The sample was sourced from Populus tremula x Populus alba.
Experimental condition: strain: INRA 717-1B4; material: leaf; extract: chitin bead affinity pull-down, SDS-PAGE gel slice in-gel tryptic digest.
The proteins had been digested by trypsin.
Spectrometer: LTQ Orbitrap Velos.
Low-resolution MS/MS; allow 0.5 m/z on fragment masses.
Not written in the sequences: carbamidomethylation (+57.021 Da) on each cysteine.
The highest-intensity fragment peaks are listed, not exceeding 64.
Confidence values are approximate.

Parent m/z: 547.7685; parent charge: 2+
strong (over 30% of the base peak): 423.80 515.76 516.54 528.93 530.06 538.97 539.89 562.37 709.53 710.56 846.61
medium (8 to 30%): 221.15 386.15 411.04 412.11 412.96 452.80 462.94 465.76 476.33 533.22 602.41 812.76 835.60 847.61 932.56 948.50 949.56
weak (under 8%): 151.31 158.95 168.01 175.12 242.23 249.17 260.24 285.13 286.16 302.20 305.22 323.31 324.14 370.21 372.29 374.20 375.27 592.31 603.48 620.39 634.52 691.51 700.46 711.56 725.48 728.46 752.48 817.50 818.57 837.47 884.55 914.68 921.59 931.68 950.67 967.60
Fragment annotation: a2 (221.15); y2-H2O (242.23); b2 (249.17); y2 (260.24); y3 (374.20); b3 (386.15); y7++ (423.80); b4 (533.22); p-H2O++ (538.97); y5 (562.37); a5 (592.31); b5-H2O (602.41); b5-H2O M+1 (603.48); b5 (620.39); y6-H2O (691.51); y6 (709.53); y6 M+1 (710.56); b7-H2O (817.50); b7 (835.60); y7 (846.61); y7 M+1 (847.61); b8 (948.50); b8 M+1 (949.56)
Possible identities:
  M[Oxidation]THFSTNLK: 99%
Modified residues: oxidation on M1; Chemical formula: C47H75N13O15S; Theoretical neutral mass: 1093.5226 Da; Explained intensity: 54%; Residues whose order the peaks leave open: M1-T2